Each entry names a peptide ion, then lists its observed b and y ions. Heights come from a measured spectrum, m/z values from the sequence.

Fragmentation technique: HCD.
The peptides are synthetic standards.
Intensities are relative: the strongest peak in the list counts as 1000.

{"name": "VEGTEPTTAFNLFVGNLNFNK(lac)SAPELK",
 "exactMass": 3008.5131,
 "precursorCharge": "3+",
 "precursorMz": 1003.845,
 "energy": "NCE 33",
 "peakList": {"147.113": [80, "y1"], "229.118": [190, "b2"], "260.197": [280, "y2"], "286.140": [68, "b3"], "387.187": [58, "b4"], "389.239": [40, "y3"], "422.742": [5, "y7++"], "479.764": [6, "y8++"], "486.292": [1000, "y4"], "516.230": [128, "b5"], "553.298": [9, "y9++"], "557.329": [228, "y5"], "610.320": [12, "y10++"], "613.283": [17, "b6"], "644.361": [309, "y6"], "666.862": [8, "y11++"], "714.330": [25, "b7"], "801.928": [5, "y14++"], "815.378": [29, "b8"], "844.477": [145, "y7"], "886.415": [120, "b9"], "958.520": [217, "y8"], "1033.484": [83, "b10"], "1105.589": [196, "y9"], "1147.527": [196, "b11"], "1219.632": [371, "y10"], "1247.652": [5, "y22++"], "1260.611": [161, "b12"], "1262.621": [43, "b23++"], "1332.716": [74, "y11"], "1407.679": [41, "b13"], "1446.759": [58, "y12"], "1503.780": [218, "y13"], "1506.747": [28, "b14"], "1602.849": [69, "y14"], "1677.812": [5, "b16"], "1749.917": [29, "y15"], "1863.001": [6, "y16"]}}

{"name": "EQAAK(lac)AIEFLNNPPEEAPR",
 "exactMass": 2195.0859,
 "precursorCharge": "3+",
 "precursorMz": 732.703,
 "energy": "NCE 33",
 "peakList": {"175.119": [202, "y1"], "258.108": [119, "b2"], "272.172": [104, "y2"], "329.146": [41, "b3"], "343.209": [59, "y3"], "349.677": [112, "y6++"], "398.203": [488, "y7++"], "455.225": [25, "y8++"], "472.251": [77, "y4"], "600.299": [57, "b5"], "601.294": [63, "y5"], "671.336": [75, "b6"], "698.347": [383, "y6"], "784.420": [52, "b7"], "795.400": [1000, "y7"], "909.442": [168, "y8"], "913.463": [110, "b8"], "1023.485": [215, "y9"], "1060.531": [45, "b9"], "1136.569": [106, "y10"], "1283.638": [35, "y11"]}}

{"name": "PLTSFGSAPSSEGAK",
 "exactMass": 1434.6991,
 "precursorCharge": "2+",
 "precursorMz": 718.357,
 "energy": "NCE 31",
 "peakList": {"147.113": [828, "y1"], "211.144": [746, "b2"], "218.150": [227, "y2"], "275.171": [442, "y3"], "399.224": [350, "b4"], "404.214": [275, "y4"], "491.246": [462, "y5"], "519.249": [298, "y11++"], "546.292": [60, "b5"], "578.278": [321, "y6"], "675.331": [1000, "y7"], "690.346": [184, "b7"], "746.368": [380, "y8"], "761.383": [72, "b8"], "833.400": [111, "y9"], "858.436": [48, "b9"], "890.421": [330, "y10"], "1037.490": [340, "y11"], "1124.522": [154, "y12"], "1161.542": [269, "b12"], "1225.570": [793, "y13"]}}

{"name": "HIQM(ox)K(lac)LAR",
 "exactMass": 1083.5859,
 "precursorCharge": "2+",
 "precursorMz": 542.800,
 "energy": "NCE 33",
 "peakList": {"175.119": [437, "y1"], "246.156": [95, "y2"], "251.150": [1000, "b2"], "379.209": [161, "b3"], "559.356": [96, "y4"], "706.392": [107, "y5"], "834.450": [845, "y6"], "910.482": [74, "b7"], "947.534": [320, "y7"]}}

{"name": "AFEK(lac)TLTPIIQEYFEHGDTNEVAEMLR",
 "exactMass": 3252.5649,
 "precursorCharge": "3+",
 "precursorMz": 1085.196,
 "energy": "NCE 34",
 "peakList": {"175.119": [255, "y1"], "219.113": [424, "b2"], "288.203": [70, "y2"], "348.155": [167, "b3"], "419.243": [219, "y3"], "548.271": [230, "b4"], "548.286": [230, "y4"], "619.323": [234, "y5"], "649.319": [124, "b5"], "686.320": [109, "y12++"], "718.392": [216, "y6"], "750.841": [15, "y13++"], "762.403": [42, "b6"], "824.375": [58, "y14++"], "847.434": [86, "y7"], "863.451": [66, "b7"], "905.907": [101, "y15++"], "961.477": [95, "y8"], "970.428": [115, "y16++"], "1034.458": [158, "y17++"], "1062.525": [475, "y9"], "1091.000": [328, "y18++"], "1147.542": [39, "y19++"], "1177.552": [188, "y10"], "1196.068": [1000, "y20++"], "1234.573": [979, "y11"], "1246.592": [326, "y21++"], "1303.134": [129, "y22++"], "1353.650": [189, "b23++"], "1353.658": [189, "y23++"], "1371.632": [753, "y12"], "1453.716": [19, "y24++"], "1500.675": [348, "y13"], "1647.743": [389, "y14"], "1810.807": [260, "y15"], "1939.849": [125, "y16"]}}

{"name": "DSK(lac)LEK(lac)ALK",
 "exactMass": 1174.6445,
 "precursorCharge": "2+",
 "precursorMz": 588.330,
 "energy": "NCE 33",
 "peakList": {"147.113": [330, "y1"], "203.066": [78, "b2"], "260.197": [178, "y2"], "331.234": [197, "y3"], "403.182": [423, "b3"], "487.300": [149, "y7++"], "516.266": [33, "b4"], "531.350": [292, "y4"], "660.393": [592, "y5"], "773.477": [1000, "y6"], "973.593": [237, "y7"]}}

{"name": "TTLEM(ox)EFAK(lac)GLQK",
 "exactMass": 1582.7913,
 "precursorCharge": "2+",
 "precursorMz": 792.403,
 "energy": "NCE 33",
 "peakList": {"147.113": [338, "y1"], "203.103": [436, "b2"], "275.171": [226, "y2"], "316.187": [71, "b3"], "388.255": [147, "y3"], "445.229": [94, "b4"], "445.277": [1000, "y4"], "570.292": [64, "y9++"], "634.813": [43, "y10++"], "645.393": [677, "y5"], "716.430": [754, "y6"], "863.499": [675, "y7"], "868.376": [30, "b7"], "939.413": [35, "b8"], "992.541": [636, "y8"], "1139.577": [382, "y9"], "1268.619": [454, "y10"], "1381.703": [125, "y11"]}}

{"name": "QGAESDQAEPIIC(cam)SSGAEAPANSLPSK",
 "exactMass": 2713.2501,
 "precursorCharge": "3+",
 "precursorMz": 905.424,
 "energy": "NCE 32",
 "peakList": {"147.113": [117, "y1"], "186.087": [45, "b2"], "234.145": [142, "y2"], "257.124": [82, "b3"], "331.198": [1000, "y3"], "386.167": [123, "b4"], "407.227": [74, "y8++"], "442.745": [78, "y9++"], "444.282": [75, "y4"], "473.199": [46, "b5"], "531.314": [45, "y5"], "571.296": [50, "y12++"], "588.226": [162, "b6"], "645.357": [61, "y6"], "716.285": [59, "b7"], "716.394": [17, "y7"], "787.322": [160, "b8"], "813.446": [514, "y8"], "884.484": [300, "y9"], "899.954": [44, "y18++"], "916.364": [551, "b9"], "1013.526": [205, "y10"], "1084.563": [88, "y11"], "1126.501": [91, "b11"], "1141.585": [144, "y12"], "1228.617": [120, "y13"], "1239.585": [27, "b12"], "1315.649": [71, "y14"], "1475.679": [90, "y15"], "1588.764": [14, "y16"]}}

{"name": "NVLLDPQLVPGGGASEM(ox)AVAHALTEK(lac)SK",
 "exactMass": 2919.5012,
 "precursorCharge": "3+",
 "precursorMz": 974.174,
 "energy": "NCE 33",
 "peakList": {"147.113": [312, "y1"], "214.119": [895, "b2"], "234.145": [163, "y2"], "327.203": [658, "b3"], "964.973": [1000, "y19++"], "985.531": [177, "y8"], "1014.507": [383, "y20++"], "1056.568": [139, "y9"], "1183.605": [317, "y23++"], "1373.709": [230, "y12"], "1864.947": [236, "b19"], "1928.938": [351, "y19"]}}

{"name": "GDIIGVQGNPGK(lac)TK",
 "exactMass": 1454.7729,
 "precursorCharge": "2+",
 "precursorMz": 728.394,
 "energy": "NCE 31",
 "peakList": {"147.113": [69, "y1"], "173.056": [61, "b2"], "248.160": [178, "y2"], "286.140": [1000, "b3"], "399.224": [128, "b4"], "448.277": [84, "y3"], "451.241": [45, "y8++"], "456.245": [234, "b5"], "500.775": [19, "y9++"], "505.298": [57, "y4"], "529.285": [12, "y10++"], "555.314": [92, "b6"], "585.828": [48, "y11++"], "602.351": [969, "y5"], "642.370": [11, "y12++"], "683.372": [25, "b7"], "716.394": [92, "y6"], "740.394": [22, "b8"], "773.415": [631, "y7"], "854.437": [7, "b9"], "901.474": [401, "y8"], "1000.542": [153, "y9"], "1008.511": [6, "b11"], "1057.564": [830, "y10"], "1170.648": [107, "y11"], "1208.627": [4, "b12"]}}

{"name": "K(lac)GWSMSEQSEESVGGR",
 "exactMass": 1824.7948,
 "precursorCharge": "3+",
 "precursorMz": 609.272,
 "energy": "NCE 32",
 "peakList": {"159.092": [288, "W immonium"], "175.119": [358, "y1"], "194.619": [18, "y4++"], "232.140": [180, "y2"], "258.145": [227, "b2"], "289.162": [960, "y3"], "331.652": [10, "b5++"], "367.177": [94, "y7++"], "388.230": [373, "y4"], "439.689": [131, "b7++"], "444.224": [590, "b3"], "475.262": [1000, "y5"], "503.719": [44, "b8++"], "531.256": [213, "b4"], "547.235": [85, "b9++"], "604.305": [968, "y6"], "676.277": [6, "b11++"], "733.348": [567, "y7"], "749.329": [133, "b6"], "820.380": [963, "y8"], "826.349": [21, "b15++"], "878.371": [122, "b7"], "948.438": [146, "y9"], "1006.430": [107, "b8"], "1077.481": [6, "y10"], "1164.513": [17, "y11"], "1438.579": [5, "b12"]}}